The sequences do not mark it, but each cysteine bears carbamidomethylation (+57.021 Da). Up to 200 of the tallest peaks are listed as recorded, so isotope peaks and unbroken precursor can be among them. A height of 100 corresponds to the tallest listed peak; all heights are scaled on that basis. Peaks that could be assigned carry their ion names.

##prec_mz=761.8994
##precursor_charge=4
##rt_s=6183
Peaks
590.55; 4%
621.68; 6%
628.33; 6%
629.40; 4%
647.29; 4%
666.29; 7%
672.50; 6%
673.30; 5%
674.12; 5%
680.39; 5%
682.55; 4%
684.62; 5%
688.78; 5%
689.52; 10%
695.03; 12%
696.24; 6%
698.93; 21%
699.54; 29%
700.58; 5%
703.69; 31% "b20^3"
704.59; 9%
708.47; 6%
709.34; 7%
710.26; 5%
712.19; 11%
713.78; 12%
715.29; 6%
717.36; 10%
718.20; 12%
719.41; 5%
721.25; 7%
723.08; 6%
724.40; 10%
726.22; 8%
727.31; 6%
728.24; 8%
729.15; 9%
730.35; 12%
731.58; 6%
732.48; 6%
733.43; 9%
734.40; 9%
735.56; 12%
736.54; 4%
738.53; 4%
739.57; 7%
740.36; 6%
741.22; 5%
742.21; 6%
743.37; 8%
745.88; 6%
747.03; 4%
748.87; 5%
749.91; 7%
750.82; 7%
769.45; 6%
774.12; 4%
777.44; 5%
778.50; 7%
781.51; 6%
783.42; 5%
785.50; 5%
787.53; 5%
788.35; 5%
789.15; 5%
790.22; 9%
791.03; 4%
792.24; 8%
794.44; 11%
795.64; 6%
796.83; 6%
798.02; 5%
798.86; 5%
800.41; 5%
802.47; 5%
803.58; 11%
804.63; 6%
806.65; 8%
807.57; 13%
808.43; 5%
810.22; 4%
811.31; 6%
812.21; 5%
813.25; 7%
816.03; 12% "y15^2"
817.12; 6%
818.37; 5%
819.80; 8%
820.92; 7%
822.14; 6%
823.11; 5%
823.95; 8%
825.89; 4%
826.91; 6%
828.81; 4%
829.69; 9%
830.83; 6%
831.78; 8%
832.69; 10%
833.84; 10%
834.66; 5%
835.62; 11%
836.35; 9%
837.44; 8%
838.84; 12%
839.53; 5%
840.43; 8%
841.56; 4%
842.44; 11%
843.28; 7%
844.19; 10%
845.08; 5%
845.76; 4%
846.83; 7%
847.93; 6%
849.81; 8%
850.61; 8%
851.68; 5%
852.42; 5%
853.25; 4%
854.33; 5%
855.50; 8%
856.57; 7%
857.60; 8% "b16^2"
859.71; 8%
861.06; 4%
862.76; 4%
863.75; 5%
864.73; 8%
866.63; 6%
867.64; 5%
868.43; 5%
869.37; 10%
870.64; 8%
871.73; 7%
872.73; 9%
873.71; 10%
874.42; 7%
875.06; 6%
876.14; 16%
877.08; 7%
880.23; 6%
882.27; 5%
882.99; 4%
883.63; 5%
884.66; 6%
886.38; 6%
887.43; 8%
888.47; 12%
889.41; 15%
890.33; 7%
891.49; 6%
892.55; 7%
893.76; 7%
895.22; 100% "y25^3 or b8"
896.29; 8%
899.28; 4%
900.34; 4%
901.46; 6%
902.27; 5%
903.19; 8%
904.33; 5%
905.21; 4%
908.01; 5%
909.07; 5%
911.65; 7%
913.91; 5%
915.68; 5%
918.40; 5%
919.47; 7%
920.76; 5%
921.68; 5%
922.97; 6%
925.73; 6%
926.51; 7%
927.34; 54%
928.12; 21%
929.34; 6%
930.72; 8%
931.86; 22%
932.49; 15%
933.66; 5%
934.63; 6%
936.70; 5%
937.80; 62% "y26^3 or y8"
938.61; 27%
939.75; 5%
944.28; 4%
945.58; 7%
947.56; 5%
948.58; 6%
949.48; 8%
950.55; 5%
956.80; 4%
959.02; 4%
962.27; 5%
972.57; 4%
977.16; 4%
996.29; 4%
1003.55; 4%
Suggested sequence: SFQGTNLFLVAVHELGHSLGLQHSNNPK [leaning]
Neutral mass: 3043.568 Da

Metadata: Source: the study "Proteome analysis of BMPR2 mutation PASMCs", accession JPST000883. Source organism: Mus musculus. Recorded for this sample: material: pulmonary artery smooth muscle cells; genotype: BMPR2 mutant, PERK conditional knockout; treatment: hypoxia. The digestion used trypsin. Note that the instrument was Orbitrap Fusion ETD. Expect fragment mass errors of up to 0.5 m/z.